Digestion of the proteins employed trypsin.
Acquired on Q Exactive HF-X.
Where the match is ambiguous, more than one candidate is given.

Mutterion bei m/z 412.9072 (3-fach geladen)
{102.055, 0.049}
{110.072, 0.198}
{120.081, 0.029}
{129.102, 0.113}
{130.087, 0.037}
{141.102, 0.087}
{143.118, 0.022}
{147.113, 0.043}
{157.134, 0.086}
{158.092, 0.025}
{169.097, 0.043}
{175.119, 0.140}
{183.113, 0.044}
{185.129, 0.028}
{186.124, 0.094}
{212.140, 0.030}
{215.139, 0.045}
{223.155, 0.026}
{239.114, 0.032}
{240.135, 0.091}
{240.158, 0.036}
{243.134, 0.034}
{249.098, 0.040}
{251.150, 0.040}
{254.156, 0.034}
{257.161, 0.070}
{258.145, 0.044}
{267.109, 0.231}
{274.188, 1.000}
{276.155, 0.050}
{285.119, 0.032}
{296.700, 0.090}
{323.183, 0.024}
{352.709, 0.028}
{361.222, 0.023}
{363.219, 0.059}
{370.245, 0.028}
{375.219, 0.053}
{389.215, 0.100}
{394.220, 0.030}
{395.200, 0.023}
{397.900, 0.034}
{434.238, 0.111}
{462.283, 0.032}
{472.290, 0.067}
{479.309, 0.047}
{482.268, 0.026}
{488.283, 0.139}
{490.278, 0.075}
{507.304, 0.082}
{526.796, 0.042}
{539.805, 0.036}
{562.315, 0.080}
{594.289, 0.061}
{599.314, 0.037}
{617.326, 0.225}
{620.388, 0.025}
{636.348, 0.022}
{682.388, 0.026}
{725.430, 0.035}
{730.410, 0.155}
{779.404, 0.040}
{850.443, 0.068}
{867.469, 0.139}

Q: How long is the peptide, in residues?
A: It has 10 residues.

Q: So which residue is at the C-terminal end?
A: Residue: arginine (R).

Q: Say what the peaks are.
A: 102.055 [imm. E], 110.072 [imm. H], 157.134 [a2], 158.092 [y1-NH3], 175.119 [y1], 185.129 [b2], 215.139 [internal LE-CO], 223.155 [internal HL-CO], 243.134 [internal LE], 251.150 [internal HL], 254.156 [b4^2], 257.161 [y2-NH3], 274.188 [y2], 323.183 [internal K(+57.02)H], 370.245 [b3], 375.219 [b6^2], 389.215 [y3], 394.220 [internal AK(+57.02)H], 434.238 [y7^2], 479.309 [a4], 482.268 [b8^2], 488.283 [y4], 490.278 [b4-NH3], 507.304 [b4], 526.796 [y8^2], 562.315 [y9^2], 599.314 [y5-H2O], 617.326 [y5], 620.388 [b5], 730.410 [y6], 850.443 [y7-NH3], 867.469 [y7]

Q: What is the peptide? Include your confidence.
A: LAK(+57.02)HLEVDVR, high

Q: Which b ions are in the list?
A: b2, b3, b4, b5, b6 and b8.